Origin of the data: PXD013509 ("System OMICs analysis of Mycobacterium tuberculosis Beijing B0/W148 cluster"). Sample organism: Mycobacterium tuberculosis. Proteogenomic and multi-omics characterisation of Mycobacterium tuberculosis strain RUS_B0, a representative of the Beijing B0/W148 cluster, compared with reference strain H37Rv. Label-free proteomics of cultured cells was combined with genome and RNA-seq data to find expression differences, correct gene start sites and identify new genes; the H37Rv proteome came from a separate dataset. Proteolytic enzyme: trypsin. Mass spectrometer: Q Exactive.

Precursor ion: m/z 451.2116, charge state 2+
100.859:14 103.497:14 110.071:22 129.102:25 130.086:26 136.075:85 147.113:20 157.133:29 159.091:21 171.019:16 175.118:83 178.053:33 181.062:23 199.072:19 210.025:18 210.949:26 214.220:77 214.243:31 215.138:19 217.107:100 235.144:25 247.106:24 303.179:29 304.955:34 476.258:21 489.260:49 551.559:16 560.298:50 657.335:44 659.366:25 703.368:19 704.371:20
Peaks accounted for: 159.091 [Imm-W], 175.118 [y1], 303.179 [y2], 489.260 [y3], 560.298 [y4], 657.335 [y5]
Call: EDPAWQR (0.99)
PTMs: none
Error: -0.4 ppm
Bonds covered: 5 of 6
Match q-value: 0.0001
Source protein: Diacylglycerol acyltransferase/mycolyltransferase Ag85A (fbpA, P9WQP3)
Location: 227-233
Protein's organism: Mycobacterium tuberculosis
Order not shown by the fragments: E1-D2